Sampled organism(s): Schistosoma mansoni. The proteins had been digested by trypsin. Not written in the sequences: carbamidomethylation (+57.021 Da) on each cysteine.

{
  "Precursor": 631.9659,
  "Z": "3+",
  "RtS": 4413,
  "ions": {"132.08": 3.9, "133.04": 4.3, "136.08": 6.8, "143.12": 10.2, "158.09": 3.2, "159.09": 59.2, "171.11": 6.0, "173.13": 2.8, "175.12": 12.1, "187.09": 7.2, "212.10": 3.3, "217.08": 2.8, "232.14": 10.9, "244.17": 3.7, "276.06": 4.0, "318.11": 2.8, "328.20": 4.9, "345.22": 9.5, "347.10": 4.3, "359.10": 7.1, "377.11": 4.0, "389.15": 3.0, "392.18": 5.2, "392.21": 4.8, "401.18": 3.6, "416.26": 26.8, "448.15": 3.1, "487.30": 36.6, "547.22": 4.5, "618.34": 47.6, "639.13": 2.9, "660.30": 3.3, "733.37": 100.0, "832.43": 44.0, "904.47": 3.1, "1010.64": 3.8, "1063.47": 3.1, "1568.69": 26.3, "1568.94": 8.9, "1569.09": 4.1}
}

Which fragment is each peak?
y1 = 175.12, y2 = 232.14, y3 = 345.22, y4 = 416.26, y5 = 487.30, y6 = 618.34, y7 = 733.37, y8 = 832.43, b2 = 171.11, b5 = 547.22, b6 = 660.30, y1-NH3 = 158.09, y3-NH3 = 328.20, a2 = 143.12, DT internal = 217.08, CD internal = 276.06, DMA internal = 318.11, ACD internal = 347.10, CDT-H2O internal = 359.10, CDT internal = 377.11, DMAA internal = 389.15, WVD internal = 401.18, ACDT internal = 448.15, imm. C(cam) = 133.04, imm. W = 159.09

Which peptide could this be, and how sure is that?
{"VACDTIDTWVDMAALGR": 0.99}

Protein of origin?
Dynein heavy chain, cytoplasmic (A0A3Q0KQP0), residues 4321 to 4337; the same sequence is also encoded elsewhere (other genes: 1).